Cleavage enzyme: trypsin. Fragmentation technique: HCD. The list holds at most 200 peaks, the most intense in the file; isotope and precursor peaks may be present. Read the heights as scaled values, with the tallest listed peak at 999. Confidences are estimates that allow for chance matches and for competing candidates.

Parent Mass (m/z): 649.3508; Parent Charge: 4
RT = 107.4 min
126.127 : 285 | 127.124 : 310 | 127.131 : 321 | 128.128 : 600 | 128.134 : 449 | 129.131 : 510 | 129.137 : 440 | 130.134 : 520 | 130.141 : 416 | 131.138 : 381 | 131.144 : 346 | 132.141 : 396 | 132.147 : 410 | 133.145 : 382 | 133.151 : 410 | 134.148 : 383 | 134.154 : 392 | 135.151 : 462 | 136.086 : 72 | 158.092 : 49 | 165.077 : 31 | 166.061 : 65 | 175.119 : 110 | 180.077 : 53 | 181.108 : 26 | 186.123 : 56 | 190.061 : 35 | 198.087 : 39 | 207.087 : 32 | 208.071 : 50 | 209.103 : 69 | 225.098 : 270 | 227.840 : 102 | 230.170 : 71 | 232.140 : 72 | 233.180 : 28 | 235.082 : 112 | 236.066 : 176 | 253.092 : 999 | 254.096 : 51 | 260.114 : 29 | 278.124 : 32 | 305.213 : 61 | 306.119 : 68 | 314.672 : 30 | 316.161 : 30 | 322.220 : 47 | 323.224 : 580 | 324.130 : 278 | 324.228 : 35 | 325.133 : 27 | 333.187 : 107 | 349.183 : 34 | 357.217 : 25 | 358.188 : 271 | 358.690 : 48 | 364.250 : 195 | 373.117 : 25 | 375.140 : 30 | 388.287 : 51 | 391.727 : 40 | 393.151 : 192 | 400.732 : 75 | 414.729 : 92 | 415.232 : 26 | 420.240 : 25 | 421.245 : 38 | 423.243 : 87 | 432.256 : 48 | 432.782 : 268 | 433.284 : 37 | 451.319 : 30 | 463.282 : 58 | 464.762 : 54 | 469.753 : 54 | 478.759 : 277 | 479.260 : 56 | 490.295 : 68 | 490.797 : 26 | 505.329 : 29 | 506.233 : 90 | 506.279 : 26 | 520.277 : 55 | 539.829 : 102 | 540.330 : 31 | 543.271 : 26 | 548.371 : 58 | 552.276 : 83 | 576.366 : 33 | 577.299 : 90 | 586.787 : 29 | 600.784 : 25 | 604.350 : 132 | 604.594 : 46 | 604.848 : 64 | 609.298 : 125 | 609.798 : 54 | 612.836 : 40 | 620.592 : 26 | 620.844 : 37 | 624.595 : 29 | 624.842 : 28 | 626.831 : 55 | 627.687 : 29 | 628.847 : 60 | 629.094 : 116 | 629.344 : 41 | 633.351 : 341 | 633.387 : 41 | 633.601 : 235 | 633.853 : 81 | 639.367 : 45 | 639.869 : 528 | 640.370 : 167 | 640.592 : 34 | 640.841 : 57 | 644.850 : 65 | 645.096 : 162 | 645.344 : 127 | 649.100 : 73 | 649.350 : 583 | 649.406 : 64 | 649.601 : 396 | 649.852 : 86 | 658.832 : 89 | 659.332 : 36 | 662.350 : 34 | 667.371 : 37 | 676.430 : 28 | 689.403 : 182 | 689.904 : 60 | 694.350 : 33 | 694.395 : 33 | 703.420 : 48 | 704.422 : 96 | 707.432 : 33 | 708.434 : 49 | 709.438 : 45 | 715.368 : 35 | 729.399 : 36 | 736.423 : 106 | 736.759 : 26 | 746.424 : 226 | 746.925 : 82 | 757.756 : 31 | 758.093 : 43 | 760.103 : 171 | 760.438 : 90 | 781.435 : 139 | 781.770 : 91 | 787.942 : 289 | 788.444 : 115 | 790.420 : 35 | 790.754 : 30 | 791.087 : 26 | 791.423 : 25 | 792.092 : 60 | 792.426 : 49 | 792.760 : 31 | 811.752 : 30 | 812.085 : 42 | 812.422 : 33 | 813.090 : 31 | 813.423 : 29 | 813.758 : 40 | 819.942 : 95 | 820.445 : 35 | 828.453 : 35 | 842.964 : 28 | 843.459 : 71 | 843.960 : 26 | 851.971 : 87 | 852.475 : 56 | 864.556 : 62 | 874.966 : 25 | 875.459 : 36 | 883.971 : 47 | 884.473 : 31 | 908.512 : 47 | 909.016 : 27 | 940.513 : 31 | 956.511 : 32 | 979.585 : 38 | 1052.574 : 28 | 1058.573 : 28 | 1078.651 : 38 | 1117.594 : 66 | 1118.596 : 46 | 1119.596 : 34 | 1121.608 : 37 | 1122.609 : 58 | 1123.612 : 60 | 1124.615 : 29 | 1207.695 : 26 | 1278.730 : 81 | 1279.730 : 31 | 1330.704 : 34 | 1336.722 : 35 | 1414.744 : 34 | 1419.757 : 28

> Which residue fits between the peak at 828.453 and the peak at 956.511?
Observed 128.058, residue mass 128.059, matched to glutamine (Q).

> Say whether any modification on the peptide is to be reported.
Yes, a TMTpro tag on the N-terminus, oxidation on M7 and a TMTpro tag on K14.

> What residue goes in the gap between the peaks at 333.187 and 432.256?
The residue matching the gap of 99.069 is valine (V), residue mass 99.068.

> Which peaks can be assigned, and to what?
175.119 y1 | 232.140 y2 | 333.187 y3 | 432.256 y4 | 864.556 y5 | 432.782 y5++ | 979.585 y6 | 490.295 y6++ | 1078.651 y7 | 539.829 y7++ | 1207.695 y8 | 604.350 y8++ | 1278.730 y9 | 639.869 y9++ | 689.403 y10++ | 746.424 y11++ | 819.942 y12++ | 883.971 y13++ | 940.513 y14++ | 420.240 b1 | 314.672 b3++ | 715.368 b4 | 358.188 b4++ | 828.453 b5 | 414.729 b5++ | 956.511 b6 | 478.759 b6++ | 552.276 b7++ | 609.298 b8++ | 658.832 b9++ | 694.350 b10++ | 158.092 y1-NH3 | 316.161 y3-NH3 | 787.942 y12-CH4SO++ | 851.971 y13-CH4SO++ | 874.966 y13-H2O++ | 875.459 y13-NH3++ | 908.512 y14-CH4SO++ | 349.183 b4-H2O++ | 469.753 b6-H2O++ | 543.271 b7-H2O++ | 600.784 b8-NH3++ | 633.351 parent-CH4SO++++ | 644.850 parent-H2O++++ | 645.096 parent-NH3++++ | 649.350 parent++++ | 305.213 intact tag | 126.127 tag reporter | 127.124 tag reporter | 127.131 tag reporter | 128.128 tag reporter | 128.134 tag reporter | 129.131 tag reporter | 129.137 tag reporter | 130.134 tag reporter | 130.141 tag reporter | 131.138 tag reporter | 131.144 tag reporter | 132.141 tag reporter | 132.147 tag reporter | 133.145 tag reporter | 133.151 tag reporter | 134.148 tag reporter | 134.154 tag reporter | 135.151 tag reporter | 358.690 b4++ iso1 | 415.232 b5++ iso1 | 433.284 y5++ iso1 | 479.260 b6++ iso1 | 490.797 y6++ iso1 | 540.330 y7++ iso1 | 604.848 y8++ iso1 | 609.798 b8++ iso1 | 633.601 parent-CH4SO++++ iso1 | 633.853 parent-CH4SO++++ iso2 | 640.370 y9++ iso1 | 645.344 parent-NH3++++ iso1 | 649.601 parent++++ iso1 | 649.852 parent++++ iso2 | 659.332 b9++ iso1 | 689.904 y10++ iso1 | 746.925 y11++ iso1 | 788.444 y12-CH4SO++ iso1 | 820.445 y12++ iso1 | 852.475 y13-CH4SO++ iso1 | 884.473 y13++ iso1 | 909.016 y14-CH4SO++ iso1 | 1279.730 y9 iso1

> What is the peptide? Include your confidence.
[TMTpro]-DHASIQM[Oxidation]NVAEVDK[TMTpro]VTGR, almost certain